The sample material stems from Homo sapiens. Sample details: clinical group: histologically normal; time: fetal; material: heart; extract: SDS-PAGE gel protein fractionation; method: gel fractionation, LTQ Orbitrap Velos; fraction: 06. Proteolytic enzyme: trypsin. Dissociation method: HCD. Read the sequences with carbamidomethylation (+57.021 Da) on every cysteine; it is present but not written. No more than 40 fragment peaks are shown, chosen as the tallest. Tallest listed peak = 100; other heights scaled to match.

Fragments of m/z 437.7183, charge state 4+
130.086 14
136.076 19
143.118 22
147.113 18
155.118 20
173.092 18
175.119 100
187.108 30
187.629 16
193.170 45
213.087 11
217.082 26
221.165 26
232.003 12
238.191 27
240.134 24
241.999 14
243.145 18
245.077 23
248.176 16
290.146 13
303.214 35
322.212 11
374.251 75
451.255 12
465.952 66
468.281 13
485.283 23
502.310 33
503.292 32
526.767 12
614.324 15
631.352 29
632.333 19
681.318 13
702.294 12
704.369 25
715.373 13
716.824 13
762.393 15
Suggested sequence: (carb)-KLAEKDEEMEQAKR - 0.90
Calculated mass: 1746.8570 Da | Share of listed intensity explained: 37% | Cleavages seen: 6 of 13
Fragment ions:
175.119,y1
187.629,y3^2
243.145,y4-NH3^2
303.214,y2
374.251,y3
485.283,y4-NH3
502.310,y4
614.324,y5-NH3
631.352,y5
762.393,y6